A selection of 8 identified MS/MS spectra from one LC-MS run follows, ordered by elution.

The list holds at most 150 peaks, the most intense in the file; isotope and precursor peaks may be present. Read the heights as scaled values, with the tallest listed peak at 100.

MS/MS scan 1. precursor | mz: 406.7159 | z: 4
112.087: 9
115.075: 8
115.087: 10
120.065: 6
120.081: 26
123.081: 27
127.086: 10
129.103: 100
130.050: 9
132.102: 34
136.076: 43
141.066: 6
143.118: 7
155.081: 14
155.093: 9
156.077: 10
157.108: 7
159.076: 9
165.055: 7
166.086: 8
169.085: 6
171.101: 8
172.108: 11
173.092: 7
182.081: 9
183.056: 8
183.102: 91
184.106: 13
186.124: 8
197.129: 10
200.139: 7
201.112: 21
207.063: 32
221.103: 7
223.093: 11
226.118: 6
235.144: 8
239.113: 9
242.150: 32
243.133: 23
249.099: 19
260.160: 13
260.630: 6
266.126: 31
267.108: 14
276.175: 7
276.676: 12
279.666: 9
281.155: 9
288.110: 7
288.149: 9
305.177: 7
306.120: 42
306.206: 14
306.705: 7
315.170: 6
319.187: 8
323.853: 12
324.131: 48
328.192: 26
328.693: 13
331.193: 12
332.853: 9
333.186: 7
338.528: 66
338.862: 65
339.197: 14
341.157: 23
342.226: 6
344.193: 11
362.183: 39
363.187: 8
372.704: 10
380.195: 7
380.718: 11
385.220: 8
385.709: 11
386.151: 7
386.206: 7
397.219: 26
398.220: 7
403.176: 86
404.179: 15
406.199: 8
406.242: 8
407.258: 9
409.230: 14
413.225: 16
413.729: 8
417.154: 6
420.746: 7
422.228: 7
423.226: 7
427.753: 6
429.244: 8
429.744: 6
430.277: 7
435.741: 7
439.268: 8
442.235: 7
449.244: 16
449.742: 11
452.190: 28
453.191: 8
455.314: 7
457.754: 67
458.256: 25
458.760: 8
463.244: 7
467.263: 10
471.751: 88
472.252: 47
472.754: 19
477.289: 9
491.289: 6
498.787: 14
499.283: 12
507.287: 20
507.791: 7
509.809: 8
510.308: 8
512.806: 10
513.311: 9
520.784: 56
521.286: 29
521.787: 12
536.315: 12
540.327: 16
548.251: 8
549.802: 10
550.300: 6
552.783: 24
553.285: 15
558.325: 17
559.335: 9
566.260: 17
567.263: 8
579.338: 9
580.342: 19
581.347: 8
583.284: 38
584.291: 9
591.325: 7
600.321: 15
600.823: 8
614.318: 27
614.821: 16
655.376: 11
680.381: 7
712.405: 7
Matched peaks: y1 132.102, y2 260.160, y3 397.219, y5 583.284, b2 288.149, b3 403.176, b5^2 344.193, b8^2 471.751, b10^2 549.802, b11^2 614.318, y2-H2O 242.150, y2-NH3 243.133, y3-NH3 380.195, y5-NH3 566.260, b3-NH3 386.151, b6-H2O^2 385.709, int GEH-H2O 306.120, int GEH 324.131, int GEHQ 452.190, immonium R-NH3 112.087, y3 isotope 398.220, b3 isotope 404.179, int GEHQ isotope 453.191, b8^2 isotope 472.252, b8^2 2nd isotope 472.754, b10^2 isotope 550.300, y5-NH3 isotope 567.263, y5 isotope 584.291, b11^2 isotope 614.821
Ranked matches:
  RMDKRTPGVGEHQL (99%)
Error: +2.1 ppm | Measured neutral mass: 1622.834 Da

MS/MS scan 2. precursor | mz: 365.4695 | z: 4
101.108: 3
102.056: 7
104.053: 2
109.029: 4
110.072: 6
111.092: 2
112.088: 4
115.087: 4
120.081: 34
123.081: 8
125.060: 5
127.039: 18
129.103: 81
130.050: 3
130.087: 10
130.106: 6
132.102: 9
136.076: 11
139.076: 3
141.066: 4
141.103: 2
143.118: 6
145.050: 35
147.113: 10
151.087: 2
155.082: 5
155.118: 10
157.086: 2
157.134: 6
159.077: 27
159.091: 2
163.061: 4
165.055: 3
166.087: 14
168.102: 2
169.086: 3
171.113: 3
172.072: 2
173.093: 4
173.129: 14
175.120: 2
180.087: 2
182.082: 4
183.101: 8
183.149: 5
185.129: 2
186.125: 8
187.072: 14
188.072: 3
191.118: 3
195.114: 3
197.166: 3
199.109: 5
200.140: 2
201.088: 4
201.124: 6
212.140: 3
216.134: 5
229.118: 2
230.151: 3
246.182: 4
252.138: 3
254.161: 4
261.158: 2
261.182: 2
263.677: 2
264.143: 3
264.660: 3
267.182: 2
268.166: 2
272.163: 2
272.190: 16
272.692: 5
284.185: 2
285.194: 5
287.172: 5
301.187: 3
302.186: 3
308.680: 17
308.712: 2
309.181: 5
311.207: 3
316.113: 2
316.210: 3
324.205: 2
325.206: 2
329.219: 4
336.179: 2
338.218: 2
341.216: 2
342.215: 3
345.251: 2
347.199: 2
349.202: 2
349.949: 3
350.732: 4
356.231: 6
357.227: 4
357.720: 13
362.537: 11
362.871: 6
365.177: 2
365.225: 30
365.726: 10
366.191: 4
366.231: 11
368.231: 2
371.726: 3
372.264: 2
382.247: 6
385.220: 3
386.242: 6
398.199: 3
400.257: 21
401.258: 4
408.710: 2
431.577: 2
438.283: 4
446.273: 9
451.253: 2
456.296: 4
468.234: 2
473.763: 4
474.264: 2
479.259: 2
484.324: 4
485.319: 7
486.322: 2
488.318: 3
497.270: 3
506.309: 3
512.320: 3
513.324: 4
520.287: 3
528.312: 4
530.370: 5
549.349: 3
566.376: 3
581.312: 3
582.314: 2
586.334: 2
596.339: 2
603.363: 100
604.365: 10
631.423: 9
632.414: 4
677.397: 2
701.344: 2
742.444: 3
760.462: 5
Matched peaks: y1 147.113, y2 246.182, y3 345.251, y3^2 173.129, y5 530.370, y6 631.423, y6^2 316.210, y7 760.462, y7^3 254.161, y9^2 473.763, b2 230.151, b3 329.219, b4 400.257, y1-H2O 129.103, y1-NH3 130.087, y7-H2O 742.444, y7-H2O^2 371.726, b2-H2O 212.140, b3-H2O 311.207, b4-H2O 382.247, a1 101.108, a4 372.264, immonium E 102.056, y1-H2O isotope 130.106, b4 isotope 401.258, y9^2 isotope 474.264
Ranked matches:
  KTVAIDAETGKVVK (90%)
Error: +2.4 ppm | Measured neutral mass: 1457.849 Da

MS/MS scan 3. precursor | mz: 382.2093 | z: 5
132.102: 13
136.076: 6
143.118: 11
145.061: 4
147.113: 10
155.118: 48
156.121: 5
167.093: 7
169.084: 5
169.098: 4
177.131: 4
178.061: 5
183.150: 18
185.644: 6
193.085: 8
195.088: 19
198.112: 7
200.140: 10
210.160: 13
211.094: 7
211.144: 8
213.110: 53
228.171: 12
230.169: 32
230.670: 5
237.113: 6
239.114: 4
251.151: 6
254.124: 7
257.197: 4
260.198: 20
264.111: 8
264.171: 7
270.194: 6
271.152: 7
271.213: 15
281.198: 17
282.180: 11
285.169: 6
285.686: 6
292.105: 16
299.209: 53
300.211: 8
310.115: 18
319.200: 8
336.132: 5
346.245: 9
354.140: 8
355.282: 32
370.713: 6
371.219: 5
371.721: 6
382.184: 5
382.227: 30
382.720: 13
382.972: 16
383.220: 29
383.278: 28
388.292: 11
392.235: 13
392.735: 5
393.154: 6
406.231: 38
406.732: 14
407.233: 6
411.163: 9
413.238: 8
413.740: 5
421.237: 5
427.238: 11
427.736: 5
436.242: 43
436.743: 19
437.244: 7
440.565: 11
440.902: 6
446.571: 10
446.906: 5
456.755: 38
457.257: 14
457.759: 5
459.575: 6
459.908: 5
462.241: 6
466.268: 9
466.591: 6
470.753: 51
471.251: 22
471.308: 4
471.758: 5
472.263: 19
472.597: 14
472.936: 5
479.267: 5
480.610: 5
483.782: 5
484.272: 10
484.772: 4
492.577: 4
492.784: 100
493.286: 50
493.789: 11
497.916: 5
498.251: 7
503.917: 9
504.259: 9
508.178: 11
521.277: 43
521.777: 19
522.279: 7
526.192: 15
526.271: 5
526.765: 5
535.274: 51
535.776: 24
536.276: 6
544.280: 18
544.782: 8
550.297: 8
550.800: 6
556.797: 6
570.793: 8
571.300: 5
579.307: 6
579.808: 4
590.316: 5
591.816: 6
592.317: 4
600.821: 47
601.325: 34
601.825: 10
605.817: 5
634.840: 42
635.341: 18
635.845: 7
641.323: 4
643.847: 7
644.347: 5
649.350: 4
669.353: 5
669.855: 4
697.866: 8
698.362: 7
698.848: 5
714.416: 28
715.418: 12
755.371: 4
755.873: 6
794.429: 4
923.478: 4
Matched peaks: y1 132.102, y6 714.416, y8^2 492.784, y9^2 550.297, y10^2 600.821, y11^2 669.353, y11^3 446.571, y12^2 697.866, y13^2 755.371, y13^3 503.917, b2 228.171, b3 299.209, y8-H2O^2 483.782, y8-NH3^2 484.272, y10-H2O^2 591.816, b2-H2O 210.160, b2-NH3 211.144, b3-H2O 281.198, b3-NH3 282.180, a3 271.213, int DGH 310.115, int HTD-H2O 336.132, int HTD 354.140, int DGHT 411.163, b3 isotope 300.211, y11^3 isotope 446.906, y8-NH3^2 isotope 484.772, y8^2 isotope 493.286, y8^2 2nd isotope 493.789, y9^2 isotope 550.800, y10-H2O^2 isotope 592.317, y10^2 isotope 601.325, y10^2 2nd isotope 601.825, y11^2 isotope 669.855, y12^2 isotope 698.362, y6 isotope 715.418, y13^2 isotope 755.873
Ranked matches:
  KVAVDGHTDNRPIRSEL (99%)
Error: +4.2 ppm | Measured neutral mass: 1906.010 Da

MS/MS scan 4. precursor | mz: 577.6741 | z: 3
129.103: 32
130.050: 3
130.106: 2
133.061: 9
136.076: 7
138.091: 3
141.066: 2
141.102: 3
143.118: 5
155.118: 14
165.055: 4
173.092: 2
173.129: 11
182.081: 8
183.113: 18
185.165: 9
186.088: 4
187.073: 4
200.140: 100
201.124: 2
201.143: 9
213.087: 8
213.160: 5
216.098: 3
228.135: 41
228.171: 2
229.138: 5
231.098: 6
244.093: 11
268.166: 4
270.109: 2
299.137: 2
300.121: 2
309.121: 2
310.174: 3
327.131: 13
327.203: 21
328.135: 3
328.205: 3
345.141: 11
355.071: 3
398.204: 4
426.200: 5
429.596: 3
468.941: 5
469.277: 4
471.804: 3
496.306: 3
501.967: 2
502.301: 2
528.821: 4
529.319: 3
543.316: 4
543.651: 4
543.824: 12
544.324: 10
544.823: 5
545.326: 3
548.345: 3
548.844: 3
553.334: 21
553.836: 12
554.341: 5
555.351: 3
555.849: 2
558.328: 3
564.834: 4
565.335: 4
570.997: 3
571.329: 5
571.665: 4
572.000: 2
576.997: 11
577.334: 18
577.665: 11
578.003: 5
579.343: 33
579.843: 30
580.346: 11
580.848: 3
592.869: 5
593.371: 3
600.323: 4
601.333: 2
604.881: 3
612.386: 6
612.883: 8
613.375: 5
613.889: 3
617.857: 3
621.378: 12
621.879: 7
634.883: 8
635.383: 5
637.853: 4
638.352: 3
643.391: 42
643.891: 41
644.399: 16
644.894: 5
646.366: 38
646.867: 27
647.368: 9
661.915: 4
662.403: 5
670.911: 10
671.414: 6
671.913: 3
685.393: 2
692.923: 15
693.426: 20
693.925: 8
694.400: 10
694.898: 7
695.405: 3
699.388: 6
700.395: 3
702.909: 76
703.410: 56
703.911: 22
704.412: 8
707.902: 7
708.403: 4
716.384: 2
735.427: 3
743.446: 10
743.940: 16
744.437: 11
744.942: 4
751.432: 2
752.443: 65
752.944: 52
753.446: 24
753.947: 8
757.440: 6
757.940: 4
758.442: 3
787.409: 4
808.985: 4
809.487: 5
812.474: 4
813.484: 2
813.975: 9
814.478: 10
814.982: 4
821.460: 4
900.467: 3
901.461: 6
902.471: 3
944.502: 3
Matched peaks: y1 182.081, y7 821.460, y9^2 553.334, y10^2 617.857, y11^2 646.366, y12^2 702.909, y12^3 468.941, y13^2 752.443, y13^3 501.967, y14^2 808.985, b2 228.135, b3 327.203, y11-NH3^2 637.853, y12-NH3^2 694.400, b3-NH3 310.174, a2 200.140, int LV-CO 185.165, int GE 187.073, int LV 213.160, immonium Y 136.076, a2 isotope 201.143, b2 isotope 229.138, b3 isotope 328.205, y12^3 isotope 469.277, y13^3 isotope 502.301, y9^2 isotope 553.836, y9^2 2nd isotope 554.341, y11-NH3^2 isotope 638.352, y11^2 isotope 646.867, y11^2 2nd isotope 647.368, y12-NH3^2 isotope 694.898, y12-NH3^2 2nd isotope 695.405, y12^2 isotope 703.410, y12^2 2nd isotope 703.911, y12^2 3rd isotope 704.412, y13^2 isotope 752.944, y13^2 2nd isotope 753.446, y13^2 3rd isotope 753.947, y14^2 isotope 809.487
Ranked matches:
  NLVLGEKRAKAVRNY (99%)
Error: +3.1 ppm | Measured neutral mass: 1730.000 Da

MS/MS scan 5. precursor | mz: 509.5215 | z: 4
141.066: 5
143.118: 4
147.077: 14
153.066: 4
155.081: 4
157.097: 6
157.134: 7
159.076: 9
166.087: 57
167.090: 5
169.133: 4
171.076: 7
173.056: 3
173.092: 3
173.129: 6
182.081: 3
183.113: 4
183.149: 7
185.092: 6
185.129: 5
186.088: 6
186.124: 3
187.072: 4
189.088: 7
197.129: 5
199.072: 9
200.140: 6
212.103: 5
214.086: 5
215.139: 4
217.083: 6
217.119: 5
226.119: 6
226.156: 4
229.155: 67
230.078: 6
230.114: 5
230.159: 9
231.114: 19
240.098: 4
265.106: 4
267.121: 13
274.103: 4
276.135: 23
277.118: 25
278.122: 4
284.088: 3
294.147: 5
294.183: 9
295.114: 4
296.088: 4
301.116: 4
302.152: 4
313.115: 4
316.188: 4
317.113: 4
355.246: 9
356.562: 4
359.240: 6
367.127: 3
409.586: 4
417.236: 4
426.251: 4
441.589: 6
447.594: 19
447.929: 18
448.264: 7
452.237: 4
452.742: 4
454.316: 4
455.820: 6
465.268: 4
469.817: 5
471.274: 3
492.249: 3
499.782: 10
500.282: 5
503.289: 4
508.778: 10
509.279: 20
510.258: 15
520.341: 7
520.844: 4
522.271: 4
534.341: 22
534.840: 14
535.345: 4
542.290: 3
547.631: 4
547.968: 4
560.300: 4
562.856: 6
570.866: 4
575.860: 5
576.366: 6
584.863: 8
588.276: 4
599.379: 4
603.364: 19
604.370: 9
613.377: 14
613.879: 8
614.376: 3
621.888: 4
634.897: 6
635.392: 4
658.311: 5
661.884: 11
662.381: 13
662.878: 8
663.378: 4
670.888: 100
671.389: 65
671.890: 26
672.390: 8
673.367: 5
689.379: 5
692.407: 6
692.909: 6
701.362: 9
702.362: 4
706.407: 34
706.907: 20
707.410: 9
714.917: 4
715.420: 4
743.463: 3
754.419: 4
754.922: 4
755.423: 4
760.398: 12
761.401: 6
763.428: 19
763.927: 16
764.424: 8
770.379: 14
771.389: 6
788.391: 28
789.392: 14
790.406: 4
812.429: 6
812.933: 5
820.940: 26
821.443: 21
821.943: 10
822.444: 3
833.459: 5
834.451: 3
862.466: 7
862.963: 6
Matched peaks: y1 166.087, y2 294.147, b3 355.246, b4 454.316, b8^2 469.817, b9^2 534.341, b9^3 356.562, b10^2 584.863, b11^2 613.377, b12^2 670.888, b12^3 447.594, b13^2 706.407, b13^3 471.274, b14^2 763.428, b15^2 820.940, b15^3 547.631, y2-H2O 276.135, y2-NH3 277.118, b10-H2O^2 575.860, b12-H2O^2 661.884, b12-NH3^2 662.381, b14-H2O^2 754.419, b14-NH3^2 754.922, b15-NH3^2 812.429, b16-H2O^2 862.466, int TG-H2O 141.066, int TG 159.076, int GD 173.056, int AN 186.088, int DA 187.072, int DT-CO 189.088, int DT-H2O 199.072, int TQ-H2O 212.103, int DT 217.083, int ND 230.078, int TQ 230.114, int TGD 274.103, int DAN 301.116, y1 isotope 167.090, y2-NH3 isotope 278.122, b12^3 isotope 447.929, b12^3 2nd isotope 448.264, b9^2 isotope 534.840, b9^2 2nd isotope 535.345, b15^3 isotope 547.968, b10-H2O^2 isotope 576.366, b11^2 isotope 613.879, b11^2 2nd isotope 614.376, b12-NH3^2 isotope 662.878, b12-NH3^2 2nd isotope 663.378, b12^2 isotope 671.389, b12^2 2nd isotope 671.890, b12^2 3rd isotope 672.390, b13^2 isotope 706.907, b13^2 2nd isotope 707.410, b14-NH3^2 isotope 755.423, b14^2 isotope 763.927, b14^2 2nd isotope 764.424, b15-NH3^2 isotope 812.933, b15^2 isotope 821.443, b15^2 2nd isotope 821.943, b15^2 3rd isotope 822.444, b16-H2O^2 isotope 862.963
Ranked matches:
  RVVVKRSLETGDANDTQF (99%)
Error: +3.7 ppm | Measured neutral mass: 2034.057 Da

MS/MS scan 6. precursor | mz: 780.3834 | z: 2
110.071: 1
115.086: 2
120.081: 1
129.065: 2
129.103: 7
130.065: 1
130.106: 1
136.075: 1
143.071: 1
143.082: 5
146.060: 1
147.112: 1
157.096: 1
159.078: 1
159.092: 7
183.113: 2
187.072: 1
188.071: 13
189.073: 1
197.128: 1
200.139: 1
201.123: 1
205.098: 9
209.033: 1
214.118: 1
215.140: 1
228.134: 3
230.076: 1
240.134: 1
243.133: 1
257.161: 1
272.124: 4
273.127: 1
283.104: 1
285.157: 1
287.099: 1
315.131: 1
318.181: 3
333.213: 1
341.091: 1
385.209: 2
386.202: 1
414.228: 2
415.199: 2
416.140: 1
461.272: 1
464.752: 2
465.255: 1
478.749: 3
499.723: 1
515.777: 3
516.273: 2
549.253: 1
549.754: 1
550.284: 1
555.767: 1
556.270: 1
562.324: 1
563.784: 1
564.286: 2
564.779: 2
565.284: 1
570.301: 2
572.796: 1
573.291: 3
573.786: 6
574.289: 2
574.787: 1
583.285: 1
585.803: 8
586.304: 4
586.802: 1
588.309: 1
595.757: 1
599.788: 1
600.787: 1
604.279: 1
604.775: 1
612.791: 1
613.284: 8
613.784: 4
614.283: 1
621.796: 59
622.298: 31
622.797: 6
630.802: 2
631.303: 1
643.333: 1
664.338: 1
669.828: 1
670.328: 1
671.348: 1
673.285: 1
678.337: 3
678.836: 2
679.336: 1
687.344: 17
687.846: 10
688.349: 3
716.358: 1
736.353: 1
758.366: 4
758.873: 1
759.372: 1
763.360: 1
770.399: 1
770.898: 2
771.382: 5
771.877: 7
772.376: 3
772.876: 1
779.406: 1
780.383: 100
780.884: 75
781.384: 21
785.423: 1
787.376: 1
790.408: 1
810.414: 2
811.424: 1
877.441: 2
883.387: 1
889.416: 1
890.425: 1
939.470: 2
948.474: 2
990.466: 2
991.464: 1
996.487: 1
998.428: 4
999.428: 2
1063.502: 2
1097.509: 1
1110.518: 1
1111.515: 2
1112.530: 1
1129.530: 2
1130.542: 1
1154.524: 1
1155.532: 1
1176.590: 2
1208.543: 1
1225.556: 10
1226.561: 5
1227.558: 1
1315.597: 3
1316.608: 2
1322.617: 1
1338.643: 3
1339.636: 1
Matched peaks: y1 205.098, y2 318.181, y5 604.279, y7 889.416, y8 990.466, y9^2 573.786, y12^2 716.358, b2 129.065, b3 228.134, b4 285.157, b6 570.301, b7 671.348, b8^2 414.228, b9^2 478.749, b11^2 564.286, b12^2 621.796, b13^2 678.337, y3-H2O 415.199, y9-NH3 1129.530, y9-H2O^2 564.779, y11-NH3 1315.597, y13-NH3^2 736.353, b8-NH3 810.414, b9-NH3 939.470, b10-NH3 996.487, b11-NH3^2 555.767, b12-NH3 1225.556, b12-H2O^2 612.791, b12-NH3^2 613.284, b13-NH3 1338.643, b13-NH3^2 669.828, a3 200.139, a4 257.161, p-H2O^2 771.382, p-NH3^2 771.877, p^2 780.383, int GV-CO 129.103, int GV 157.096, int GE-CO 159.078, int GE 187.072, int GVG 214.118, int ND 230.076, int GND 287.099, int EGND 416.140, immonium W 159.092, int GV-CO isotope 130.106, b11-NH3^2 isotope 556.270, y9-H2O^2 isotope 565.284, y9^2 isotope 574.289, y9^2 2nd isotope 574.787, b12-NH3^2 isotope 613.784, b12-NH3^2 2nd isotope 614.283, b12^2 isotope 622.298, b12^2 2nd isotope 622.797, b13-NH3^2 isotope 670.328, b13^2 isotope 678.836, b13^2 2nd isotope 679.336, p-NH3^2 isotope 772.376, p-NH3^2 2nd isotope 772.876, p^2 isotope 780.884, p^2 2nd isotope 781.384, b8-NH3 isotope 811.424, y7 isotope 890.425, y8 isotope 991.464, y9-NH3 isotope 1130.542, b12-NH3 isotope 1226.561, b12-NH3 2nd isotope 1227.558, y11-NH3 isotope 1316.608, b13-NH3 isotope 1339.636
Ranked matches:
  AGVGERTREGNDLW (99%)
Error: +2.2 ppm | Measured neutral mass: 1558.752 Da

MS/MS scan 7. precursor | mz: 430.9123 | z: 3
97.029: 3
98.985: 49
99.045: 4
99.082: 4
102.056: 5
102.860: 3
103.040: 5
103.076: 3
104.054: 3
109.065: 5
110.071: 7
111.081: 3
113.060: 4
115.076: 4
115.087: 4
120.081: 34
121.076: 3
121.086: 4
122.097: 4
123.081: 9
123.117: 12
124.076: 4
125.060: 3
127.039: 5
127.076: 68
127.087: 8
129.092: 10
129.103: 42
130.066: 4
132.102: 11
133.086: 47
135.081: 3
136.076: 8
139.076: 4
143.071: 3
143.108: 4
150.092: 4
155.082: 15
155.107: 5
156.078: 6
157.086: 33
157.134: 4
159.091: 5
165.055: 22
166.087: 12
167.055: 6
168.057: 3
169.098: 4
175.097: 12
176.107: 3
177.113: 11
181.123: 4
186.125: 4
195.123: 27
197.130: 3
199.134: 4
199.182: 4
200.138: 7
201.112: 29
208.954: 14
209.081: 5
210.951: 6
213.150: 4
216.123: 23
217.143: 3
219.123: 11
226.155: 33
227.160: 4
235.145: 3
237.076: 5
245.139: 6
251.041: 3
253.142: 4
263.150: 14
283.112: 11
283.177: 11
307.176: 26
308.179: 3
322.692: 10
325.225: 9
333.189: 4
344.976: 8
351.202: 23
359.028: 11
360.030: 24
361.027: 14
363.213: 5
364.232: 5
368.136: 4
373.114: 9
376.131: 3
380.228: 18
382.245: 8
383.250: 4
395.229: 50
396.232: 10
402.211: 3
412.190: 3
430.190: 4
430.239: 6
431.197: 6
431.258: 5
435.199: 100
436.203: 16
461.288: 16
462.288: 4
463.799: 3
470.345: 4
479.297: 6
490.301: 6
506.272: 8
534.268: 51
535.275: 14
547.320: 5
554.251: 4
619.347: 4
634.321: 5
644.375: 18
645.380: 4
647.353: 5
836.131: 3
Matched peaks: y1 166.087, y3^2 197.130, y4 490.301, y5 547.320, y6 644.375, y6^2 322.692, b3 435.199, b4 534.268, b5 647.353, a4 506.272, int GPK 283.177, int PKV 325.225, int PGPK 380.228, int GPKV 382.245, int PGPKV 479.297, immonium F 120.081, immonium Y 136.076, immonium F isotope 121.086, int GPKV isotope 383.250, b3 isotope 436.203, b4 isotope 535.275, y6 isotope 645.380
Ranked matches:
  RYDVIPGPKVF (99%)
Error: +1.4 ppm | Measured neutral mass: 1289.715 Da

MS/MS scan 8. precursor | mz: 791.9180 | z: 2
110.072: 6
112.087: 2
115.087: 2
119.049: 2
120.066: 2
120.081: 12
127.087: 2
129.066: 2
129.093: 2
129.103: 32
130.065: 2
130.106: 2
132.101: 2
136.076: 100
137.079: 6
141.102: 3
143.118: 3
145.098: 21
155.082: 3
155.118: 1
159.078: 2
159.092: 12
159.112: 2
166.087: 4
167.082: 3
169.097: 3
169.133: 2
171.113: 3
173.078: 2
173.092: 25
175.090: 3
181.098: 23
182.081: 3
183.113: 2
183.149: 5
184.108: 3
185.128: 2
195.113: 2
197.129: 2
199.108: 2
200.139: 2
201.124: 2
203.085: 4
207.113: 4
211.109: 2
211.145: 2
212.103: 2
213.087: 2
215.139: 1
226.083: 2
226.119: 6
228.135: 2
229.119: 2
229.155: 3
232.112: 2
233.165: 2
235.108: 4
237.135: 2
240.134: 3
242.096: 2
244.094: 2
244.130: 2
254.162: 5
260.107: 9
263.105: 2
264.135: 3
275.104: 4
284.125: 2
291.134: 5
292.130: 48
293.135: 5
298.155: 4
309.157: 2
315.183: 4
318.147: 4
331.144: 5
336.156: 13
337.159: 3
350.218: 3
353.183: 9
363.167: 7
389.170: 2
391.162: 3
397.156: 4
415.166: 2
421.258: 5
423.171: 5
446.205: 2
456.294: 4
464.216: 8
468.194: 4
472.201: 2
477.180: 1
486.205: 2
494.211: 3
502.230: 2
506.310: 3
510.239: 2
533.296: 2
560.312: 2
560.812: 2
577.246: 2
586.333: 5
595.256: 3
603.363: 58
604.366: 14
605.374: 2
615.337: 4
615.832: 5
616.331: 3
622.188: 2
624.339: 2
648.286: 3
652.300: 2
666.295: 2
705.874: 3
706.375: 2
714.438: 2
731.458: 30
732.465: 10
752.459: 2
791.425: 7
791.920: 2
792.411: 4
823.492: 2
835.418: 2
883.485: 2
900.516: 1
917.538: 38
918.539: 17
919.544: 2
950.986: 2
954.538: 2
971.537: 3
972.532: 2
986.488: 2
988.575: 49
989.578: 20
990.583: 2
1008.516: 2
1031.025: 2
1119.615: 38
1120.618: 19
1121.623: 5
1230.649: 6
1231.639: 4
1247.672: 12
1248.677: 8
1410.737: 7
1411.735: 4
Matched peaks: y1 166.087, y4 506.310, y5 603.363, y6 731.458, y7 917.538, y8 988.575, y9 1119.615, y9^2 560.312, y10 1247.672, y10^2 624.339, y11 1410.737, y11^2 705.874, b2 173.092, b3 336.156, b4 464.216, b5 595.256, b6 666.295, y5-NH3 586.333, y6-NH3 714.438, y7-NH3 900.516, y10-NH3 1230.649, y10-NH3^2 615.832, b2-H2O 155.082, b3-H2O 318.147, b4-H2O 446.205, b5-H2O 577.246, b6-H2O 648.286, a2 145.098, p^2 791.920, int MA-CO 175.090, int LA 185.128, int MA 203.085, int AY-CO 207.113, int QM-CO 232.112, int AY 235.108, int PR 254.162, int QM 260.107, int YQ-CO 264.135, int YQ 292.130, int WK 315.183, int QMA 331.144, int AYQ 363.167, int YQM 423.171, int AYQM 494.211, immonium R-NH3 112.087, immonium F 120.081, immonium Y 136.076, immonium W 159.092, immonium Y isotope 137.079, int YQ isotope 293.135, b3 isotope 337.159, y9^2 isotope 560.812, y5 isotope 604.366, y5 2nd isotope 605.374, y10-NH3^2 isotope 616.331, y11^2 isotope 706.375, y6 isotope 732.465, y7 isotope 918.539, y7 2nd isotope 919.544, y8 isotope 989.578, y8 2nd isotope 990.583, y9 isotope 1120.618, y9 2nd isotope 1121.623, y10 isotope 1248.677, y11 isotope 1411.735
Ranked matches:
  TAYQMAWKPRLAF (99%)
Error: +5.6 ppm | Measured neutral mass: 1581.821 Da

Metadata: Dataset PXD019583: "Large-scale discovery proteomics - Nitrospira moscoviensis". The sample under study is from Nitrospira moscoviensis. Conditions of this sample: strain: M-1; genome: NZ_CP011801.1; material: cells; medium: NOB mineral salts medium with nitrite; setting: membrane bioreactor, steady state; extract: membrane protein fraction (DDM solubilised). Digestion protease: chymotrypsin. MS used: Q Exactive.